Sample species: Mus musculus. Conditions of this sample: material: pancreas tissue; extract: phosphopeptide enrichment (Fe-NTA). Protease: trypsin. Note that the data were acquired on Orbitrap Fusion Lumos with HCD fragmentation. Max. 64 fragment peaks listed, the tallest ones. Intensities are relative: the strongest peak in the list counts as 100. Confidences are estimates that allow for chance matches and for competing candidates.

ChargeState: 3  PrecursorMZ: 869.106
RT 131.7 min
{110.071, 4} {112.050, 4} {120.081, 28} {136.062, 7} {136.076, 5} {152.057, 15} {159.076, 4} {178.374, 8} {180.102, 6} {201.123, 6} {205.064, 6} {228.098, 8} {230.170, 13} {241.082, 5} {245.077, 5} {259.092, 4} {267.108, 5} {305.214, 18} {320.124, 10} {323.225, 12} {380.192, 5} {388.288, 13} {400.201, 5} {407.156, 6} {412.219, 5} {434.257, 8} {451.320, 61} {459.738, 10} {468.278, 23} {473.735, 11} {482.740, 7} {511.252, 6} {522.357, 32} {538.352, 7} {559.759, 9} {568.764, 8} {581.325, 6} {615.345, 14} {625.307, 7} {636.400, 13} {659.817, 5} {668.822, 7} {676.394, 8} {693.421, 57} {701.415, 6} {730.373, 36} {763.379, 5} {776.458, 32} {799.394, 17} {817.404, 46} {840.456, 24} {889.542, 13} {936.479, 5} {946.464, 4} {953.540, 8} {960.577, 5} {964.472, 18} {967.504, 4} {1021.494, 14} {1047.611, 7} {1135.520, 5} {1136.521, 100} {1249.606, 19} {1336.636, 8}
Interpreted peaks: 120.08 (imm F); 136.08 (imm Y); 159.08 (int SA); 201.12 (int LS); 205.06 (int M(+15.99)G); 305.21 (whole tag); 320.12 (int FGD); 407.16 (int DSFG); 412.22 (y5-NH3++); 451.32 (y1); 468.28 (b1); 522.36 (y2); 615.35 (b2); 636.40 (y3); 676.39 (y4-NH3); 693.42 (y4); 730.37 (b3); 776.46 (y5-CH4SO); 799.39 (b4-H2O); 817.40 (b4); 840.46 (y5); 889.54 (y6-CH4SO); 936.48 (a5); 946.46 (b5-H2O); 953.54 (y6); 960.58 (y7-CH4SO); 964.47 (b5); 1021.49 (b6); 1047.61 (y8-CH4SO); 1136.52 (b7); 1249.61 (b8); 1336.64 (b9)
Proposed peptide: (+304.21)-YFDSFGDLSSASAIM(+15.99)GNAK(+304.21)
Conf.: 99%
Alternative assignments: n/a
Mods: a TMTpro tag on the N-terminus, oxidation on M15 and a TMTpro tag on K19 | Chemical formula: C103[13C]14H179N23[15N]4O37S | Share of listed intensity explained: 74% | Backbone bonds with an ion: 15 of 18 | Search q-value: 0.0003 | Observed mass: 2604.296 Da